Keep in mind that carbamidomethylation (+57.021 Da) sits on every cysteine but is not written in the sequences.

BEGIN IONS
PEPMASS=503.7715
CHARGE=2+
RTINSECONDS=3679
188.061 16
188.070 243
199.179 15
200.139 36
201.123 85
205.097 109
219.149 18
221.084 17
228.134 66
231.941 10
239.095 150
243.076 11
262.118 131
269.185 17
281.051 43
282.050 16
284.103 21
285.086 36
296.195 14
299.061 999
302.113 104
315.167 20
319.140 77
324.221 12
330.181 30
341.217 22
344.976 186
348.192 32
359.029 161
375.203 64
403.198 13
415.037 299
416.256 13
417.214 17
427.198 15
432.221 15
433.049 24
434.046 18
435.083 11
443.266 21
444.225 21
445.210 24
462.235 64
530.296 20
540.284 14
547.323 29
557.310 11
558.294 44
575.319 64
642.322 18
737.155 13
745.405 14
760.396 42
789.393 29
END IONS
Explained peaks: 205.097 [y1 +W]; 319.140 [y2 +N]; 432.221 [y3 +L]; 201.123 [b2 +SL]; 348.192 [b3 +F]; 462.235 [b4 +N]; 575.319 [b5 +I]; 302.113 [y2-NH3]; 642.322 [y5-NH3]; 789.393 [y6-NH3]; 330.181 [b3-H2O]; 444.225 [b4-H2O]; 445.210 [b4-NH3]; 557.310 [b5-H2O]; 558.294 [b5-NH3]; 547.323 [a5]; 341.217 [int(NIL)]; 375.203 [int(LFN)]
Best match: SLFNILNW
P(correct): 99%
Other candidates: n/a
Formula: C49H71N11O12
Calculated mass: 1005.5284 Da
Error: +0.1 ppm
Intensity explained: 23%
Peptide ends: one end was not made by the enzyme
Order not shown by the fragments: S1-L2

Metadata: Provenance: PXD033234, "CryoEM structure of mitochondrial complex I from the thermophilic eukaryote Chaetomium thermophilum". Organism: Thermochaetoides thermophila. The enzyme used for digestion was trypsin. Acquisition details: instrument Orbitrap Fusion Lumos, fragmentation HCD.